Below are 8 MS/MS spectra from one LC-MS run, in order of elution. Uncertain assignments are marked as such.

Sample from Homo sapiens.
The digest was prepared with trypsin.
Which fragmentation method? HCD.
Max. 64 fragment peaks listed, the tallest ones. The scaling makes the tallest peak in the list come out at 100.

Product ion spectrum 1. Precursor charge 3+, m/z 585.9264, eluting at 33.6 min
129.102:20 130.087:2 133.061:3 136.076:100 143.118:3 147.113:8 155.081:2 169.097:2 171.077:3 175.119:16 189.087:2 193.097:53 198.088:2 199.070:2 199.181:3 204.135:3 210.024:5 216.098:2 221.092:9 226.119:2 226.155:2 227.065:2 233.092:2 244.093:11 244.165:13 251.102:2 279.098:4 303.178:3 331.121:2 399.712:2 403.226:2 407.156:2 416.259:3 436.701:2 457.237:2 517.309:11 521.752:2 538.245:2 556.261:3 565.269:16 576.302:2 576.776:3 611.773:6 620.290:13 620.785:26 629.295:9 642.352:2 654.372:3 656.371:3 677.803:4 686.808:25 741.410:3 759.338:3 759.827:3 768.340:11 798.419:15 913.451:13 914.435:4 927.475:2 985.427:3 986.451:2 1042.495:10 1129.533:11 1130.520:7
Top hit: GYYN[Deamidated]QSEDGSHTLQR
Posterior probability: 0.95
Other possibilities: none found
Modified residues: deamidation on N4; Elemental formula: C73H106N22O29; From protein: HLA class I histocompatibility antigen, C alpha chain (HLA-C, P10321)
Peaks accounted for: 175.119 -> y_1; 303.178 -> y_2; 416.259 -> y_3; 517.309 -> y_4; 654.372 -> y_5; 741.410 -> y_6; 798.419 -> y_7; 399.712 -> y_7++; 913.451 -> y_8; 457.237 -> y_8++; 1042.495 -> y_9; 521.752 -> y_9++; 1129.533 -> y_10; 565.269 -> y_10++; 629.295 -> y_11++; 686.808 -> y_12++; 768.340 -> y_13++; 221.092 -> b_2; 556.261 -> y_10-H2O++; 620.290 -> y_11-H2O++; 620.785 -> y_11-NH3++; 677.803 -> y_12-H2O++; 759.338 -> y_13-H2O++; 759.827 -> y_13-NH3++; 193.097 -> a_2; 198.088 -> QS-H2O internal; 216.098 -> QS internal; 244.093 -> N[Deamidated]Q internal; 251.102 -> YN[Deamidated]-CO internal; 279.098 -> YN[Deamidated] internal; 407.156 -> YN[Deamidated]Q internal; 136.076 -> Imm-Y

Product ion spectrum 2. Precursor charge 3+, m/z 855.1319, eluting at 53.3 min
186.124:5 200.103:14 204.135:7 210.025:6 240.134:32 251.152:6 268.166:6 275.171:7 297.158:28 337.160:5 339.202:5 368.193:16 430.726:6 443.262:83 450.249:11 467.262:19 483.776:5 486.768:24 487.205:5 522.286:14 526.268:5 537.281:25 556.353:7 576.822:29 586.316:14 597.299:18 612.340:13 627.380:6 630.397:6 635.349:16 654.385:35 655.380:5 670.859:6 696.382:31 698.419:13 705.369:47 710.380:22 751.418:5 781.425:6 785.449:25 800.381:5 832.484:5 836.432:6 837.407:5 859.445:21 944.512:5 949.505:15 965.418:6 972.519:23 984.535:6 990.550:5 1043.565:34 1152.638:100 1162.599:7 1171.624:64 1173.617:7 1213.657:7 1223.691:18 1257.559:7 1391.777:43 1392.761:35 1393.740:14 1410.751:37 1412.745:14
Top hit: AQHLSPAPGLAQPAAPAQASAAIPAAGK with an M+1 precursor
Posterior probability: 0.90
Other possibilities: none found
Modified residues: none; Elemental formula: C113H184N34O34; From protein: Specifically androgen-regulated gene protein (SARG, Q9BW04)
Peaks accounted for: 204.135 -> y_2; 275.171 -> y_3; 443.262 -> y_5; 556.353 -> y_6; 627.380 -> y_7; 698.419 -> y_8; 785.449 -> y_9; 984.535 -> y_11; 1152.638 -> y_13; 576.822 -> y_13++; 1223.691 -> y_14; 612.340 -> y_14++; 1391.777 -> y_16; 696.382 -> y_16++; 200.103 -> b_2; 337.160 -> b_3; 450.249 -> b_4; 537.281 -> b_5; 705.369 -> b_7; 859.445 -> b_9; 972.519 -> b_10; 486.768 -> b_10++; 1043.565 -> b_11; 522.286 -> b_11++; 1171.624 -> b_12; 586.316 -> b_12++; 1410.751 -> b_15; 186.124 -> y_2-H2O; 483.776 -> y_11-H2O++; 751.418 -> y_17-H2O++; 1173.617 -> y_26-NH3++; 1392.761 -> b_15-H2O; 1393.740 -> b_15-NH3; 240.134 -> PAA internal; 251.152 -> HL internal; 268.166 -> PGL internal; 297.158 -> AQP internal; 339.202 -> APGL internal; 368.193 -> AQPA internal; 467.262 -> PGLAQ internal

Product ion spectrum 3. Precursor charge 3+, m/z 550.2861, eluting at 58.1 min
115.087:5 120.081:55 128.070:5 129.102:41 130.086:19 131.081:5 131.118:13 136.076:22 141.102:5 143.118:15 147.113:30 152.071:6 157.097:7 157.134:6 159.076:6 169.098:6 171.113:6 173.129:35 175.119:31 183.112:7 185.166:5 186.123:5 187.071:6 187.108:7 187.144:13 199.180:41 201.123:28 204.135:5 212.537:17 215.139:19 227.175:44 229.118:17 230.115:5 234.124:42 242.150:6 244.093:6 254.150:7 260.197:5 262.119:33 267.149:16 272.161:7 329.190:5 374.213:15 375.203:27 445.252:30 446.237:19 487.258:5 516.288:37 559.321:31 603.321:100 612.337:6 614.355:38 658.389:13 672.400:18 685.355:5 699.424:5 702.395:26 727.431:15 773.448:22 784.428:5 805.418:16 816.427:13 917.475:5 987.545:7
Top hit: NFILDQTNVSAAAQR with an M+1 precursor
Posterior probability: 0.90
Other possibilities: none found
Modified residues: none; Elemental formula: C70H114N22O24; From protein: Heterogeneous nuclear ribonucleoprotein U (HNRNPU, Q00839)
Peaks accounted for: 175.119 -> y_1; 374.213 -> y_3; 445.252 -> y_4; 516.288 -> y_5; 702.395 -> y_7; 816.427 -> y_8; 917.475 -> y_9; 262.119 -> b_2; 375.203 -> b_3; 603.321 -> b_5; 685.355 -> y_7-NH3; 234.124 -> a_2; 230.115 -> SAA internal; 120.081 -> Imm-F

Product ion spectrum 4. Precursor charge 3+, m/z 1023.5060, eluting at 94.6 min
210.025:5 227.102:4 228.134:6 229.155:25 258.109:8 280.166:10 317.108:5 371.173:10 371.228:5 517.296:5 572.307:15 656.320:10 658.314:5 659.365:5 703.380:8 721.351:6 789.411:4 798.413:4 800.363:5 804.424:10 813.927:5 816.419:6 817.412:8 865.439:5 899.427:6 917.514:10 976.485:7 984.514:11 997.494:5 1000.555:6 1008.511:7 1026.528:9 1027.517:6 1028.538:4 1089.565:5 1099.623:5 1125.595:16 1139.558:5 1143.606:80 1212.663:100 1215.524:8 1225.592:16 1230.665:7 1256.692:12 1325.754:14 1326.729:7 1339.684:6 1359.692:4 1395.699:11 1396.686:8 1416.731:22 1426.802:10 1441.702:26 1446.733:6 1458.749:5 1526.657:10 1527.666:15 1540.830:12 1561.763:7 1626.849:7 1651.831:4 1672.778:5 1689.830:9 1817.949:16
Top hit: LLPDHTYSVVSGGDPLC[Carbamidomethyl]IPELTWEQLK with an M+1 precursor
Posterior probability: 0.90
Other possibilities: none found
Modified residues: carbamidomethylation on C17; Elemental formula: C139H215N33O43S; From protein: Presequence protease, mitochondrial (PITRM1, Q5JRX3)
Peaks accounted for: 517.296 -> y_4; 703.380 -> y_5; 804.424 -> y_6; 917.514 -> y_7; 1143.606 -> y_9; 572.307 -> y_9++; 1256.692 -> y_10; 1416.731 -> y_11; 1626.849 -> y_13; 813.927 -> y_13++; 1026.528 -> b_9; 1125.595 -> b_10; 1441.702 -> b_14; 721.351 -> b_14++; 1651.831 -> b_16; 371.228 -> y_3-NH3; 1028.538 -> y_8-H2O; 1008.511 -> b_9-H2O; 817.412 -> b_16-H2O++; 1395.699 -> b_25-H2O++; 317.108 -> SGGD internal; 371.173 -> PLC[Carbamidomethyl] internal

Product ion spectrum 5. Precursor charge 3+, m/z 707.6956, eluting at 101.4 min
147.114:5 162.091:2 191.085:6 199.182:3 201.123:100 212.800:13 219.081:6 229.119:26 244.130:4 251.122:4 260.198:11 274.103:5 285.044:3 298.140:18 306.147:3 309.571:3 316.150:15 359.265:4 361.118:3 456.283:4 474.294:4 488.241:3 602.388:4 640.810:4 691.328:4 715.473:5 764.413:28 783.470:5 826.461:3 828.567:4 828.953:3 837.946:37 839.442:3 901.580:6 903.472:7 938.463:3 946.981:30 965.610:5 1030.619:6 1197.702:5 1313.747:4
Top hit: DLSMFSQN[Deamidated]MTHIIKDVIK
Posterior probability: 0.60
Other possibilities: DLSMFSQ[Deamidated]NMTHIIKDVIK (confidence 0.35)
Localization is not certain.
From protein: Collagen alpha-6(VI) chain (COL6A6, A6NMZ7)
Peaks accounted for, assuming the first: 147.114 -> y_1; 260.198 -> y_2; 359.265 -> y_3; 474.294 -> y_4; 602.388 -> y_5; 715.473 -> y_6; 828.567 -> y_7; 965.610 -> y_8; 1197.702 -> y_10; 764.413 -> y_13++; 837.946 -> y_14++; 903.472 -> y_15++; 946.981 -> y_16++; 229.119 -> b_2; 316.150 -> b_3; 456.283 -> y_4-H2O; 828.953 -> y_14-H2O++; 938.463 -> y_16-NH3++; 298.140 -> b_3-H2O; 201.123 -> a_2; 191.085 -> SM-CO internal; 219.081 -> SM internal; 244.130 -> KD internal

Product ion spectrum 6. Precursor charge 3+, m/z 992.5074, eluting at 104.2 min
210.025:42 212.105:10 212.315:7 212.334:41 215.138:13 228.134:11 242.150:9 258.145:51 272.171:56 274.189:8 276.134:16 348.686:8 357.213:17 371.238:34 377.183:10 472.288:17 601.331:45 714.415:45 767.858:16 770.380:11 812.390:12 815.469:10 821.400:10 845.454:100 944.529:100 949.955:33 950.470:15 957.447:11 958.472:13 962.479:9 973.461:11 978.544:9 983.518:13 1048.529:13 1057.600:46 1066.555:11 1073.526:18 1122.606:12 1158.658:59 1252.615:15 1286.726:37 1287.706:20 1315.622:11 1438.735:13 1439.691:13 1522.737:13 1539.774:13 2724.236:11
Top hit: [Carbamyl]-AGVVSTGLIQNGDWTFQTLVMLETVPR
Posterior probability: 0.90
Other possibilities: none found
Modified residues: carbamylation on the N-terminus; Elemental formula: C132H211N35O41S
Peaks accounted for: 272.171 -> y_2; 371.238 -> y_3; 472.288 -> y_4; 601.331 -> y_5; 714.415 -> y_6; 845.454 -> y_7; 944.529 -> y_8; 1057.600 -> y_9; 1158.658 -> y_10; 1286.726 -> y_11; 228.134 -> y_4-NH3++; 1066.555 -> b_11-NH3; 215.138 -> TL internal; 242.150 -> IQ internal; 276.134 -> FQ internal; 377.183 -> TFQ internal

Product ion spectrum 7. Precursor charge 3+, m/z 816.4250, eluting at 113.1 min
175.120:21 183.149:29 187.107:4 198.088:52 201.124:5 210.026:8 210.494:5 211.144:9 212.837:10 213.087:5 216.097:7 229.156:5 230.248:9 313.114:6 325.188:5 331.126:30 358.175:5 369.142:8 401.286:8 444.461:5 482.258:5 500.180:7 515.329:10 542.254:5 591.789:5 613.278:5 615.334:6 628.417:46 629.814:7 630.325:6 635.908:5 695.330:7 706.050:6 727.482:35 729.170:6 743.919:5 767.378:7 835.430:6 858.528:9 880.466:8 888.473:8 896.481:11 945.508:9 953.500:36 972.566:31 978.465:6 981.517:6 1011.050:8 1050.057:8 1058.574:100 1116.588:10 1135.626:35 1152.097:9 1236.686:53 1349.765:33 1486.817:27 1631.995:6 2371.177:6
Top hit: GSADPLNSAFHLTYNMVLNLLR with an M+1 precursor
Posterior probability: 0.90
Other possibilities: none found
Modified residues: none; Elemental formula: C109H172N30O32S; From protein: Exosome RNA helicase MTR4 (MTREX, P42285)
Peaks accounted for: 175.120 -> y_1; 401.286 -> y_3; 515.329 -> y_4; 628.417 -> y_5; 727.482 -> y_6; 858.528 -> y_7; 972.566 -> y_8; 1135.626 -> y_9; 1236.686 -> y_10; 1349.765 -> y_11; 1486.817 -> y_12; 743.919 -> y_12++; 896.481 -> y_15++; 953.500 -> y_16++; 1058.574 -> y_18++; 216.097 -> b_3; 331.126 -> b_4; 1050.057 -> y_18-NH3++; 2371.177 -> y_21-H2O; 198.088 -> b_3-H2O; 313.114 -> b_4-H2O; 183.149 -> PL-CO internal; 211.144 -> PL internal; 213.087 -> DP internal; 325.188 -> PLN internal; 630.325 -> PLNSAF internal

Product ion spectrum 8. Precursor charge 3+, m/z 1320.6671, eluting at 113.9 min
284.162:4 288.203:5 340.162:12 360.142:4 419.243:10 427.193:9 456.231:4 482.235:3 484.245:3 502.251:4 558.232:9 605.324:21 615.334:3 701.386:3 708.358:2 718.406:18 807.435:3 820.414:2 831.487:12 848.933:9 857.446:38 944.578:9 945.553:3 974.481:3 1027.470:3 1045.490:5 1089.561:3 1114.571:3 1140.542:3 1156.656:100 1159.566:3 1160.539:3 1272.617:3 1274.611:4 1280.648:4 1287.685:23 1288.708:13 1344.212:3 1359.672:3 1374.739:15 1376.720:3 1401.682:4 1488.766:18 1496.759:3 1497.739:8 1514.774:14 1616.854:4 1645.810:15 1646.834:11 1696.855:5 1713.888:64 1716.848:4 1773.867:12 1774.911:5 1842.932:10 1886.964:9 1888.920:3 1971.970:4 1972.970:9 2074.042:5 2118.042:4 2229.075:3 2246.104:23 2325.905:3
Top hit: STLAEIEDWLDKLMQLTEEPQNSMPDIIIWMIR with an M+1 precursor
Posterior probability: 0.90
Other possibilities: none found
Modified residues: none; Elemental formula: C176H280N42O55S3; From protein: Myoferlin (MYOF, Q9NZM1)
Peaks accounted for: 288.203 -> y_2; 419.243 -> y_3; 605.324 -> y_4; 718.406 -> y_5; 831.487 -> y_6; 944.578 -> y_7; 1156.656 -> y_9; 1287.685 -> y_10; 1374.739 -> y_11; 1488.766 -> y_12; 1616.854 -> y_13; 1713.888 -> y_14; 857.446 -> y_14++; 1842.932 -> y_15; 1971.970 -> y_16; 502.251 -> b_5; 615.334 -> b_6; 1045.490 -> b_9; 1401.682 -> b_12; 1514.774 -> b_13; 1645.810 -> b_14; 1773.867 -> b_15; 1886.964 -> b_16; 2246.104 -> b_19; 701.386 -> y_5-NH3; 1696.855 -> y_14-NH3; 848.933 -> y_14-NH3++; 284.162 -> b_3-H2O; 484.245 -> b_5-H2O; 1027.470 -> b_9-H2O; 1140.542 -> b_10-H2O; 1496.759 -> b_13-H2O; 1497.739 -> b_13-NH3; 2229.075 -> b_19-NH3; 340.162 -> PQN internal; 360.142 -> TEE internal; 427.193 -> PQNS internal; 558.232 -> PQNSM internal; 1972.970 -> y_16 isotope